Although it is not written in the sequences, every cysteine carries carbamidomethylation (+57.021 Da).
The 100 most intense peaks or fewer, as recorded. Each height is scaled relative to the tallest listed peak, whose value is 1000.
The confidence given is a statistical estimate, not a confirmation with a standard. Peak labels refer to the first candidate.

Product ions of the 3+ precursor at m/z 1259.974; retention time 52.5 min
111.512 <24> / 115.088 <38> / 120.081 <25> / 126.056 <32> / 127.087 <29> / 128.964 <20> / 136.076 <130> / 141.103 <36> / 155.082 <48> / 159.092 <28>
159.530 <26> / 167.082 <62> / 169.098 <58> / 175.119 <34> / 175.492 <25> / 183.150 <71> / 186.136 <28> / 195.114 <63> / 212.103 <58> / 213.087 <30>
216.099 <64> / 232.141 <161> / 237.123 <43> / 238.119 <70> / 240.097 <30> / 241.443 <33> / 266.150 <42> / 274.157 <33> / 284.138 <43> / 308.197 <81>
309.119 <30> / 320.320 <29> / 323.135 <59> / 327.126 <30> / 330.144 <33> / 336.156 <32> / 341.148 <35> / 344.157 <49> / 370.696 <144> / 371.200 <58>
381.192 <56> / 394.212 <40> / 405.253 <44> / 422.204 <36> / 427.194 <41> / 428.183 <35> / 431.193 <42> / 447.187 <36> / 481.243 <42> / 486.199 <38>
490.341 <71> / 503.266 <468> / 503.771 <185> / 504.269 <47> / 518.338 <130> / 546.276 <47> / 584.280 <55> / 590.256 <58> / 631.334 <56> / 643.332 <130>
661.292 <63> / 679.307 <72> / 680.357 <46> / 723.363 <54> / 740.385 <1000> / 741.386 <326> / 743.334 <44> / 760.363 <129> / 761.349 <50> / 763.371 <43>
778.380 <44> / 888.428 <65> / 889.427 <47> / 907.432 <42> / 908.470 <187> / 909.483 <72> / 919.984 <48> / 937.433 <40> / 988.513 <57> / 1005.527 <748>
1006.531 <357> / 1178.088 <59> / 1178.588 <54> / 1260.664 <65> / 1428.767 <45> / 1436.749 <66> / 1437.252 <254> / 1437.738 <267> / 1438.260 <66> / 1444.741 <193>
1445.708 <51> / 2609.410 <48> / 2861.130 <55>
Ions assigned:
  175.119 y1
  232.141 y2
  546.276 y4
  643.332 y5
  740.385 y6
  370.696 y6²⁺
  908.470 y8
  1005.527 y9
  503.266 y9²⁺
  1444.741 y14
  1178.088 y24²⁺
  1436.749 y29²⁺
  216.099 b2
  344.157 b3
  679.307 b6
  778.380 b7
  723.363 y6-NH3
  988.513 y9-NH3
  327.126 b3-NH3
  427.194 b4-H2O
  428.183 b4-NH3
  590.256 b5-H2O
  661.292 b6-H2O
  760.363 b7-H2O
  761.349 b7-NH3
  888.428 b8-H2O
  127.087 internal PG-CO
  141.103 internal PA-CO
  155.082 internal PG
  169.098 internal PA
  195.114 internal PP
  266.150 internal PAP
  284.138 internal PW
  308.197 internal PPL
  336.156 internal TYA
  381.192 internal PPW
  394.212 internal PAGPA
  405.253 internal PPLP
  431.193 internal PGFE
  518.338 internal PPLPL
  120.081 Imm-F
  136.076 Imm-Y
  159.092 Imm-W
  371.200 y6²⁺ isotope
  503.771 y9²⁺ isotope
  504.269 y9²⁺ 2nd isotope
  741.386 y6 isotope
  889.427 b8-H2O isotope
  1006.531 y9 isotope
  1178.588 y24²⁺ isotope
Potential peptides:
* SQQTYAVQPPLPLPGFESPAGPAPSPSAPPAPPWQGR	0.90
Mods: none | Share of listed intensity explained: 72% | From protein: Transcriptional enhancer factor TEF-3 (TEAD4, Q15561) | Taxon: Homo sapiens | Observed mass: 3776.900 Da

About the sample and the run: Sample organism: Homo sapiens. Fragmentation mode: HCD.